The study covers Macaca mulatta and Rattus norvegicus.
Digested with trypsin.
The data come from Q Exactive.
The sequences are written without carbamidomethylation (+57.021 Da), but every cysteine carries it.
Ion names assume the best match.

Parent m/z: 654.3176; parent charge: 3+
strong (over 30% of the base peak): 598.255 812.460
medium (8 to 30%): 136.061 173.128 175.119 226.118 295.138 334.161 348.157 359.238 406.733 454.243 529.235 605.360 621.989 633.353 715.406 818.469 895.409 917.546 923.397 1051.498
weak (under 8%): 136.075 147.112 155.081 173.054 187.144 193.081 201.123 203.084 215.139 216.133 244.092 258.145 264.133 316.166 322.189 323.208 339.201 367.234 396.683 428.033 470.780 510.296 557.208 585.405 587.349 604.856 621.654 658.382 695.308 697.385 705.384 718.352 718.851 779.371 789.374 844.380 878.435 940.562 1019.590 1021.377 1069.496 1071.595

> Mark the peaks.
m/z 812.460: y8
m/z 598.255: b5-H3PO4
m/z 633.353: y12^2
m/z 406.733: y8^2
m/z 923.397: b8-H3PO4
m/z 359.238: y3
m/z 715.406: y7
m/z 175.119: y1
m/z 529.235: b4
m/z 226.118: int. PGA
m/z 348.157: b6-H3PO4^2
m/z 454.243: int. PPMK
m/z 1051.498: b9-H3PO4
m/z 695.308: b6-H3PO4
m/z 621.654: parent-H3PO4^3
m/z 1021.377: b8
m/z 940.562: y9
m/z 658.382: y6
m/z 587.349: y5
m/z 244.092: int. QD
m/z 396.683: b7-H3PO4^2
m/z 1071.595: y10
m/z 155.081: int. PG
m/z 470.780: y9^2
m/z 339.201: int. PGAL

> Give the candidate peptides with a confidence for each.
- REQDS[Phospho]PPMKPGALDAIR (prob. 0.99)

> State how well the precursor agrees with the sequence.
Calculated m/z: 654.3152; error: +3.7 ppm.

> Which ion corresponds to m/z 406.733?
m/z 406.733 is assigned as y8^2, that is, the last 8 residues (PGALDAIR), charge 2+.

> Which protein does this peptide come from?
Reticulon (EGK_18241, G7MY19, Macaca mulatta), residues 403 to 419; number of other genes with the same peptide: 1.